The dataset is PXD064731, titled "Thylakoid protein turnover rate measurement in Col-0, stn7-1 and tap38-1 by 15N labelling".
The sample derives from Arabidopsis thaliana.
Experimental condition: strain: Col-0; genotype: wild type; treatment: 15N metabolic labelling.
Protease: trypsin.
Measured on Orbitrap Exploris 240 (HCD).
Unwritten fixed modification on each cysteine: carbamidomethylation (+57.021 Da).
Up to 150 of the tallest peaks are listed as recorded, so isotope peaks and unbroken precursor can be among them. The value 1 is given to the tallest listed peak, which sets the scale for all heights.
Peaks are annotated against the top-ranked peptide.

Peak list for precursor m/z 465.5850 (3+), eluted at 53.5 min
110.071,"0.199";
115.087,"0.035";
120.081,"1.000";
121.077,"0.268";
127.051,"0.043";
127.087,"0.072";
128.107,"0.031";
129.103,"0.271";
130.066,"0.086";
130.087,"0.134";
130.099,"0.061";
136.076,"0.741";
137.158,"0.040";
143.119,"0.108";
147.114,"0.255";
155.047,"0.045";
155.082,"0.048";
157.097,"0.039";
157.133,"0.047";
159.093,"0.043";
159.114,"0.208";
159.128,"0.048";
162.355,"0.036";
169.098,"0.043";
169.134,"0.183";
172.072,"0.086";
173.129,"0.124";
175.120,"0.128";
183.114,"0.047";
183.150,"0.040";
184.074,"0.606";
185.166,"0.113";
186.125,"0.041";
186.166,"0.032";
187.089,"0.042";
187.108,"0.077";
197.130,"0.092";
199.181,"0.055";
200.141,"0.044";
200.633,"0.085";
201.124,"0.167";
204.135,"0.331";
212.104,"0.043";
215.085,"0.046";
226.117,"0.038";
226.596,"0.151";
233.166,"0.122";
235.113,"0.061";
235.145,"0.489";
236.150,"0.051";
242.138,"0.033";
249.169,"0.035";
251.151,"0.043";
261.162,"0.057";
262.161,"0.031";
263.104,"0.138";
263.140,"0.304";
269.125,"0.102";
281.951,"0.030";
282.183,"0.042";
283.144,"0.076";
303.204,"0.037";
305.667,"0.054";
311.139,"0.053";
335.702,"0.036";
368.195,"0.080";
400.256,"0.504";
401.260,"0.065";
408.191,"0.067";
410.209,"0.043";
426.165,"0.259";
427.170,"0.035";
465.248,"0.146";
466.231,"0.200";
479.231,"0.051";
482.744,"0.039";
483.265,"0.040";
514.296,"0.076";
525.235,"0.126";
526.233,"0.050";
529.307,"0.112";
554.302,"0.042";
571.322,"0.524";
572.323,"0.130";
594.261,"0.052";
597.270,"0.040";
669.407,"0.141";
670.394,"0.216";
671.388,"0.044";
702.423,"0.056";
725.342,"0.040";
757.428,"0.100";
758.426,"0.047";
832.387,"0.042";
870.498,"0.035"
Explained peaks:
m/z 147.114: y1 +K
m/z 204.135: y2 +G
m/z 303.204: y3 +V
m/z 400.256: y4 +P
m/z 200.633: y4++
m/z 514.296: y5 +N
m/z 571.322: y6 +G
m/z 670.394: y7 +V
m/z 335.702: y7++
m/z 757.428: y8 +S
m/z 870.498: y9 +I
m/z 263.140: b2 +VY
m/z 410.209: b3 +F
m/z 525.235: b4 +D
m/z 725.342: b6 +IS
m/z 129.103: y1-H2O
m/z 130.087: y1-NH3
m/z 186.125: y2-H2O
m/z 187.108: y2-NH3
m/z 554.302: y6-NH3
m/z 235.145: a2
m/z 157.097: internal VG
m/z 169.134: internal PV-CO
m/z 172.072: internal GN
m/z 173.129: internal IS-CO
m/z 183.114: internal IS-H2O
m/z 197.130: internal PV
m/z 201.124: internal IS
m/z 212.104: internal NP
m/z 263.104: internal FD
m/z 269.125: internal GNP
m/z 283.144: internal YF-CO
m/z 311.139: internal YF
m/z 368.195: internal VGNP
m/z 426.165: internal YFD
m/z 120.081: immonium F
m/z 136.076: immonium Y
m/z 236.150: a2 13C
m/z 401.260: y4 13C
m/z 427.170: internal YFD 13C
m/z 526.233: b4 13C
m/z 572.323: y6 13C
m/z 758.426: y8 13C
Possible sequences:
* VYFDISVGNPVGK | 99%
Elemental formula: C65H99N15O19
Precursor mass error: +6.4 ppm
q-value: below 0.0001
From protein: Photosynthetic NDH subunit of lumenal location 5, chloroplastic (PNSL5, Q9ASS6)
Position in protein: 92-104
Precursor neutral mass: 1393.733 Da
Order not fixed by the main ion series: V1-Y2